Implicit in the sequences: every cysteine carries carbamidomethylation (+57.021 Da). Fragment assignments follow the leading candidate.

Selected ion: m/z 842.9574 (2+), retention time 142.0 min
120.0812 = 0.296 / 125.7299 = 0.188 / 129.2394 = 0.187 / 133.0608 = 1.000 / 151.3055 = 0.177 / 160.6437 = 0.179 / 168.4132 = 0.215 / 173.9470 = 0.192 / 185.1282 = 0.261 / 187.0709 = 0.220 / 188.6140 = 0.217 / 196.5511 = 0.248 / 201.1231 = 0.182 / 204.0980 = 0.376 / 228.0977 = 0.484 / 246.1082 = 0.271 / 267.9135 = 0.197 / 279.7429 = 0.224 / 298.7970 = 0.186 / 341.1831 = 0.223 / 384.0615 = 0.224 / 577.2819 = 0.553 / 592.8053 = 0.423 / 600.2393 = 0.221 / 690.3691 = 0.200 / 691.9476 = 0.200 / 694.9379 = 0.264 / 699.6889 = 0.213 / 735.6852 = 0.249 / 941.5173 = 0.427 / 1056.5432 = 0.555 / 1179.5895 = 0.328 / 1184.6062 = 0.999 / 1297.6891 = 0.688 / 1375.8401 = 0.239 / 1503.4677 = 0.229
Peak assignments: y1+ at 133.0608; y2+ at 204.0980; b2+ at 201.1231; b8+ at 941.5173; b9+ at 1056.5432; b10+ at 1184.6062; b10++ at 592.8053; b11+ at 1297.6891; y2-NH3+ at 187.0709; internal LA at 185.1282
Top hit: VTELRGWVDQILAAN
ID confidence: near certain
Also possible: none
Modified residues: none
Chemical formula: C75H121N21O23
Monoisotopic mass: 1683.8944 Da
Precursor mass error: +3.5 ppm
Share of listed intensity explained: 44%
Cleavages seen: 7 of 14
Neutral mass: 1683.900 Da
Another precursor seems to contribute: SGTIFDNFLITDDVK (2+), giving b3+ at 246.1082; y5+ at 577.2819; y6+ at 690.3691; y10+ at 1179.5895

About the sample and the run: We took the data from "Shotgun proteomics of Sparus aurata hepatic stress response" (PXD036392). The sample is from Sparus aurata. Conditions of this sample: material: liver; trial: hypoxia; time: 48 h. Protein digestion was performed with trypsin. Mass spectrometer: Q Exactive.